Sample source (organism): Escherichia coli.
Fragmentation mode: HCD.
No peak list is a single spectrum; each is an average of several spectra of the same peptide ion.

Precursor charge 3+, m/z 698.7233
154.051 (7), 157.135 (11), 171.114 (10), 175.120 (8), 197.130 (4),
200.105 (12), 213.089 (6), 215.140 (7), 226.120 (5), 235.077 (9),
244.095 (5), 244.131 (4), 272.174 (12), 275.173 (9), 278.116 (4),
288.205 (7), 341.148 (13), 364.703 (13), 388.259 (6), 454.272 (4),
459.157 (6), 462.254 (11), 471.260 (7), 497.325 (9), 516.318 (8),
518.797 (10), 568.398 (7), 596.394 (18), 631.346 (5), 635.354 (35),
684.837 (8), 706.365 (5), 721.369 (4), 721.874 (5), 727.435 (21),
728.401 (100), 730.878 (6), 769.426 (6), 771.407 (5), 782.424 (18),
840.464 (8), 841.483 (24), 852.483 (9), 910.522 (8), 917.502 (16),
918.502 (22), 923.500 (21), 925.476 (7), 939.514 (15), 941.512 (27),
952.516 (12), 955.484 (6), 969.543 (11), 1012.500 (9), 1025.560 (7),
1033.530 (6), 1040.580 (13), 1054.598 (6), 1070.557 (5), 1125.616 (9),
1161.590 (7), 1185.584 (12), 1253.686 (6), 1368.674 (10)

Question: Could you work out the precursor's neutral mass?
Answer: First m/z − 1.00728, then × 3: 2093.148 Da.

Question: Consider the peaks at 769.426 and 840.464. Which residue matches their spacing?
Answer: Subtraction gives 71.038, which matches the residue mass of alanine (A) (71.037).

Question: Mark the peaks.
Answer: 275.173 [y3], 388.259 [y4], 516.318 [y5], 631.346 [y6], 728.401 [y7], 364.703 [y7++], 841.483 [y8], 969.543 [y9], 1040.580 [y10], 171.114 [b2], 769.426 [b8], 840.464 [b9], 941.512 [b10], 471.260 [b10++], 1054.598 [b11], 1253.686 [b13], 952.516 [y9-NH3], 923.500 [b10-H2O], 462.254 [b10-H2O++], 518.797 [b11-H2O++], 197.130 [int(TI-H2O)], 200.105 [int(AQ)], 213.089 [int(PD)], 215.140 [int(TI)], 226.120 [int(AAT-H2O)], 244.095 [int(DQ)], 244.131 [int(AAT)], 341.148 [int(PDQ)]

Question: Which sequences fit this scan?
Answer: {"AVNDGKLAATIAQLPDQIGAK": "very high, 99%"}

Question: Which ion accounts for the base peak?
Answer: The peak at m/z 728.401 is the ion y7, which here means the last 7 residues (PDQIGAK), charge 1+.

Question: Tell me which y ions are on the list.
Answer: y3, y4, y5, y6, y7, y8, y9 and y10.

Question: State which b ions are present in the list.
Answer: b2, b8, b9, b10, b11 and b13.

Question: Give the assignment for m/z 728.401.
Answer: The m/z 728.401 peak is y7, meaning the last 7 residues (PDQIGAK), charge 1+.